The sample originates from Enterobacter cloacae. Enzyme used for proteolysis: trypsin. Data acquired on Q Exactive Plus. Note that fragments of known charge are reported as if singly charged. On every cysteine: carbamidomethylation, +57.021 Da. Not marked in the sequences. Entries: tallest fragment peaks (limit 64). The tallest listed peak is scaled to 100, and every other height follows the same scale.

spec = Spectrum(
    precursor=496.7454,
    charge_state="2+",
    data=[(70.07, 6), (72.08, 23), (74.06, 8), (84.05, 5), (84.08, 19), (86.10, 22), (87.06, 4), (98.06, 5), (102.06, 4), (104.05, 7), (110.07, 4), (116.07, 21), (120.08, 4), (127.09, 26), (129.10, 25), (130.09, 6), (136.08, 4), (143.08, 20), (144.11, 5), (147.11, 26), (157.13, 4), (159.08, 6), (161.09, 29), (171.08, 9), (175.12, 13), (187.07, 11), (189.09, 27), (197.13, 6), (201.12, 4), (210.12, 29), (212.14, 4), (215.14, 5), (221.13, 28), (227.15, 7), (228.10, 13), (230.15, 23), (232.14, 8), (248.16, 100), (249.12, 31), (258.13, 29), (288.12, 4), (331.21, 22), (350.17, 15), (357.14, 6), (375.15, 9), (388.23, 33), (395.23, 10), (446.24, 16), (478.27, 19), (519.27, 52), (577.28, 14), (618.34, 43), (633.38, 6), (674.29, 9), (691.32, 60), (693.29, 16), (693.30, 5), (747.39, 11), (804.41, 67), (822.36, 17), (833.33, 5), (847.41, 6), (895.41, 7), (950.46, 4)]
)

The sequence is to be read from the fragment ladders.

Precursor m/z = 496.7454, charge = 2+, neutral mass = 991.476 Da.

Stepping through the y ions from the C-terminus, beginning from water plus a proton (19.018):
y1 175.12: +156.10 = R
y2 232.14: +57.02 = G
y3 331.21: +99.07 = V
y4 388.23: +57.02 = G
y5 519.27: +131.04 = M
y6 618.34: +99.07 = V
y7 747.39: +129.05 = E
y8 804.41: +57.02 = G
Taking the last y ion from MH+ leaves 188.07 = possibly G + M, or S + T (order not shown)

Starting from a proton (1.007), the b series reads from the N-terminus:
b2 189.09: +188.08 = possibly S + T (order not shown)
b 375.15: +186.06 = possibly W, or A + D, or E + G (order not shown)

Sequence with mass gaps: (188.08 Da)GEVMGVGR.

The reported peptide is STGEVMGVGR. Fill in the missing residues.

ST accounts for the 188.08 gap (calc. 188.080).
The whole peptide comes to 991.476 Da, against 991.476 measured.

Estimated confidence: 0.99
Fragment annotation: y1 at 175.12, y2 at 232.14, y3 at 331.21, y4 at 388.23, y5 at 519.27, y6 at 618.34, y7 at 747.39, y8 at 804.41, b2 at 189.09, b4 at 375.15, b2-H2O at 171.08, b3-H2O at 228.10, b4-H2O at 357.14, a2 at 161.09, immonium V at 72.08, immonium T at 74.06, immonium E-H2O at 84.05, immonium E at 102.06, immonium M at 104.05